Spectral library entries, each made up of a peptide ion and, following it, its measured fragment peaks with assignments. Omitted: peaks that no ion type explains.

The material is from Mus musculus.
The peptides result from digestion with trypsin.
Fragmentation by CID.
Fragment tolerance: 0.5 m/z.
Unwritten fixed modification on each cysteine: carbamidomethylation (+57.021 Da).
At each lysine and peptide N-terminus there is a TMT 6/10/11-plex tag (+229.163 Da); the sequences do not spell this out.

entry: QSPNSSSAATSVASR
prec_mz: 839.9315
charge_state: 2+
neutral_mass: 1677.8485
mass          norm. int.    Annotation
=========================================
330.27        9             a1
333.18        2             y3
358.34        27            b1
417.29        7             a2
427.37        2             b2-H2O
432.36        3             y4
445.28        27            b2
519.31        5             y5
620.42        6             y6
656.23        8             b4
691.35        7             y7
743.36        6             b5
762.39        6             y8
831.24        100           parent-H2O 2+
849.38        7             y9
899.38        2             b7-H2O
917.45        5             b7
936.49        9             y10
988.50        9             b8
1023.60       8             y11
1059.72       11            b9
1120.44       2             y12-NH3
1137.73       4             y12
1160.76       8             b10
1216.66       2             y13-H2O
1229.76       3             b11-H2O
1234.81       75            y13
1247.47       3             b11
1303.58       4             y14-H2O
1321.64       50            y14
1322.80       12            y14 isotope
1328.71       3             b12-H2O
1346.57       5             b12
1347.54       2             b12 isotope
1417.70       5             b13
1418.65       2             b13 isotope
1504.68       7             b14
1505.69       3             b14 isotope
//
Assignment confidence: 0.99

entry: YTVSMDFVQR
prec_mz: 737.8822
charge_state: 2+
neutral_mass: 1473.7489
mass          norm. int.    Annotation
=========================================
393.21        12            b1
494.19        12            b2
549.22        100           y4
550.05        13            y4 isotope
593.33        16            b3
664.37        5             y5
680.43        16            b4
728.99        72            parent-H2O 2+
795.39        11            y6
864.31        7             y7-H2O
926.39        97            b6
981.34        12            y8
1073.44       10            b7
1082.42       28            y9
1172.51       16            b8
1300.52       12            b9
//
Assignment confidence: 0.99